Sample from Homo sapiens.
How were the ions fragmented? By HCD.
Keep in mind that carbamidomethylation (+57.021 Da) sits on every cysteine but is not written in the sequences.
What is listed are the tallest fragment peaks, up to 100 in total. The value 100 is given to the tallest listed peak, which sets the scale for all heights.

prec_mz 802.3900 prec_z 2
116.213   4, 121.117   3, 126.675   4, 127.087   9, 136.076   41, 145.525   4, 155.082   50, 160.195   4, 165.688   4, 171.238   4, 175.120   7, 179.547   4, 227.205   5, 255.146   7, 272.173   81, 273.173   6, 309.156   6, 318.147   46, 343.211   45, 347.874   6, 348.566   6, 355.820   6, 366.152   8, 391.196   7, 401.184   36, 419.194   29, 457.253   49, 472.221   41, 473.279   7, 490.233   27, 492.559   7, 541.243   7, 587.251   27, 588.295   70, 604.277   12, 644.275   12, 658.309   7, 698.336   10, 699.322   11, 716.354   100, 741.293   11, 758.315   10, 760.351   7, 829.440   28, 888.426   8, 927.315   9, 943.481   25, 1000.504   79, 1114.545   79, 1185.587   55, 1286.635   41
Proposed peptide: PGYTANGNIQMNAPR
Posterior probability: 99%
Close rivals: none in contention
Modifications: none
Chemical formula: C67H106N22O22S
Calculated monoisotopic mass: 1602.7573 Da
Matched intensity: 88%
Neutral mass: 1602.765 Da
Order not fixed by the main ion series: P1-G2
Annotation:
ion	m/z
y1 +R	175.120
y2 +P	272.173
y3 +A	343.211
y4 +N	457.253
y5 +M	588.295
y6 +Q	716.354
y7 +I	829.440
y8 +N	943.481
y9 +G	1000.504
y10 +N	1114.545
y11 +A	1185.587
y12 +T	1286.635
b2 +PG	155.082
b3 +Y	318.147
b4 +T	419.194
b5 +A	490.233
b6 +N	604.277
b9 +GNI	888.426
y2-NH3	255.146
y6-NH3	699.322
b4-H2O	401.184
b5-H2O	472.221
b6-NH3	587.251
b7-NH3	644.275
b8-NH3	758.315
a2	127.087
immonium Y	136.076